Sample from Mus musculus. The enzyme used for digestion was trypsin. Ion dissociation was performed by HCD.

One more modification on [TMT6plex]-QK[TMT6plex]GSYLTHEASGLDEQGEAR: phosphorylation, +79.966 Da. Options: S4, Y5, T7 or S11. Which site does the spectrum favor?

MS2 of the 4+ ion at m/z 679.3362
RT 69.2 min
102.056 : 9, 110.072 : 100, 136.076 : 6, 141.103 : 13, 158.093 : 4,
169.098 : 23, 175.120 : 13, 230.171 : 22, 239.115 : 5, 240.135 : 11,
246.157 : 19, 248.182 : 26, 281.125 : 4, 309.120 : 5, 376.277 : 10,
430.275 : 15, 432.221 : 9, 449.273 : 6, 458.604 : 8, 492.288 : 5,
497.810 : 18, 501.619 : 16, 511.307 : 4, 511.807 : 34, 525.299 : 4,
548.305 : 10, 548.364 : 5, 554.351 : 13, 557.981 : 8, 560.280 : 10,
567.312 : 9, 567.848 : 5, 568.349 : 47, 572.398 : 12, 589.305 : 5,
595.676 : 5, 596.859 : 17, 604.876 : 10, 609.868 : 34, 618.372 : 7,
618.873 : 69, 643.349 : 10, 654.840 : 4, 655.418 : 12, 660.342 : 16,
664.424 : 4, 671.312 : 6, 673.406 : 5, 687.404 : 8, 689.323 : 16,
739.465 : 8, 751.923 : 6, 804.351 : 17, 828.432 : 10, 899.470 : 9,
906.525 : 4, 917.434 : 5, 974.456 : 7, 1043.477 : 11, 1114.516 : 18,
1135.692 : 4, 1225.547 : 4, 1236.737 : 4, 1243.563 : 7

site: S11 | peptide: [TMT6plex]-QK[TMT6plex]GSYLTHEAS[Phospho]GLDEQGEAR. The modification must be on S11, not on T7, to fit b(9) 3+ at 501.619, b(7) 2+ at 618.873 and b(8) 2+ at 687.404. Judged by b(5) 2+ at 511.807, b(6) 2+ at 568.349 and b(7) 2+ at 618.873, the fit is to S11 and not to Y5. b(5) 2+ at 511.807, b(6) 2+ at 568.349 and b(7) 2+ at 618.873 will fit S11 but will not fit S4.

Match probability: 99%
Annotation: immonium E at 102.06; immonium H at 110.07; immonium Y at 136.08; y(1)-NH3 at 158.09; y(1) at 175.12; intact tag at 230.17; TH internal at 239.12; y(2) at 246.16; b(4) 2+ at 430.28; y(4) at 432.22; b(8) 3+ at 458.60; b(9) 3+ at 501.62; b(5) 2+ at 511.81; b(10) 3+ at 525.30; y(5) at 560.28; b(6) 2+ at 568.35; b(7)-H2O 2+ at 609.87; b(7) 2+ at 618.87; precursor-H3PO4 4+ at 654.84; y(6)-H2O at 671.31; b(8) 2+ at 687.40; y(6) at 689.32; b(9) 2+ at 751.92; y(7) at 804.35; y(8) at 917.43; y(9) at 974.46; y(10)-H3PO4 at 1043.48; y(11)-H3PO4 at 1114.52; b(6) at 1135.69; b(7) at 1236.74; y(12)-H3PO4 at 1243.56